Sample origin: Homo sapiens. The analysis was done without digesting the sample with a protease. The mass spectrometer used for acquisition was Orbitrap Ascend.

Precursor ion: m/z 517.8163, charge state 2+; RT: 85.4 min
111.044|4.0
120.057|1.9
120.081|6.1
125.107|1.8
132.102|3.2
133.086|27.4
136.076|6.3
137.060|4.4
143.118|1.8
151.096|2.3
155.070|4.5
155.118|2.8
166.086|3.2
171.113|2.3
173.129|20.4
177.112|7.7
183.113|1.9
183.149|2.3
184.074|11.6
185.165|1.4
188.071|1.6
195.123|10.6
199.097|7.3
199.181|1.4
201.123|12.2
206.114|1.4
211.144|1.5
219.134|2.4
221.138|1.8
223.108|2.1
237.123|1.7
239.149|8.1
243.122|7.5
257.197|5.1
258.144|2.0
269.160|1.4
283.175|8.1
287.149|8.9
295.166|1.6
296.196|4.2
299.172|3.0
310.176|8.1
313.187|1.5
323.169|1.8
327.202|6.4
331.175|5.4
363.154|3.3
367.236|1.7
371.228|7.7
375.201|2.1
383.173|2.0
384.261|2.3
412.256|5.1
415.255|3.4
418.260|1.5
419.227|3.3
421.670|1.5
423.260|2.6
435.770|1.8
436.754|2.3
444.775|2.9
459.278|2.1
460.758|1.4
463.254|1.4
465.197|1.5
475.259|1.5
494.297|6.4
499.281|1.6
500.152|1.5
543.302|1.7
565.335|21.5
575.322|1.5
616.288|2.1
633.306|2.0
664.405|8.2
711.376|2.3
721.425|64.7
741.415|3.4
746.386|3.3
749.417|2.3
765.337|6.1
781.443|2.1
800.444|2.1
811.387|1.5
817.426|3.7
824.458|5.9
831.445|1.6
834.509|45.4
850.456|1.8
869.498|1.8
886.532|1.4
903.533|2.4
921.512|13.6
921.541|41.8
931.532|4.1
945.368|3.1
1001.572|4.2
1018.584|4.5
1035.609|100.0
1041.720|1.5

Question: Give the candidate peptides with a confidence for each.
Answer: LSLGVAALYK
Conf.: 99%
Competing matches: none in contention

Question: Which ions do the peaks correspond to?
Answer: {"imm Y": 136.08, "a2": 173.13, "b2-H2O": 183.11, "b2": 201.12, "int(SLG)": 258.14, "b3-H2O": 296.20, "int(GVAA)": 299.17, "y2": 310.18, "b4": 371.23, "int(AALY)": 419.23, "y3": 423.26, "y4": 494.30, "y5": 565.34, "y6": 664.41, "y7": 721.43, "y8": 834.51, "y9-H2O": 903.53, "y9": 921.54}

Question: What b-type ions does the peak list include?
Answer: b2 and b4.

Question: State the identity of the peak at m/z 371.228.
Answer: It is b4 at m/z 371.228: the first 4 residues (LSLG), charge 1+.